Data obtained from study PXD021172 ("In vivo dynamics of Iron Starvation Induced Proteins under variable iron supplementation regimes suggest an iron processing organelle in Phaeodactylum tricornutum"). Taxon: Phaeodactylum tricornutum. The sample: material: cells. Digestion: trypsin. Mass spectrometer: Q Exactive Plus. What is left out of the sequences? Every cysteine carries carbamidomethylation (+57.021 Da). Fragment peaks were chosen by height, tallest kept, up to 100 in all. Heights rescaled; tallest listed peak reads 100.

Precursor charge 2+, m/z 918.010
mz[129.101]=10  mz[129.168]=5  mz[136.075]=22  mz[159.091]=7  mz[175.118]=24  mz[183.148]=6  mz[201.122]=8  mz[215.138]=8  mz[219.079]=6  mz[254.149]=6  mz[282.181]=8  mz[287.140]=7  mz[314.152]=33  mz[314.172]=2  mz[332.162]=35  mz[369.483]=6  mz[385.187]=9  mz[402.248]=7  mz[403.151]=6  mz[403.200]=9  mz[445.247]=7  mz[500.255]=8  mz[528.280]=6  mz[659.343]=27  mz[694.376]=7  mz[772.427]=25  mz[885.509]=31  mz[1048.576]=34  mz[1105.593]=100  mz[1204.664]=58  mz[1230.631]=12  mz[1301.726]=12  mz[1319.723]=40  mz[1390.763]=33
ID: ISM(+15.99)LAVVGYLIQEAGVR
Conf.: high
Close rivals: none found
Modifications: oxidation on M3
Calculated mass: 1834.0023 Da
Bond coverage: 9 of 16
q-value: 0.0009
Observed mass: 1834.005 Da
Residues the ladder does not order: I1-S2, M3-V6, Q12-E13, A14-V16
Peak identities: imm. Y = 136.075 | y1 = 175.118 | b2 = 201.122 | internal M(+15.99)LA = 332.162 | y4 = 402.248 | y6 = 659.343 | y7 = 772.427 | y8 = 885.509 | y9 = 1048.576 | y10 = 1105.593 | y11 = 1204.664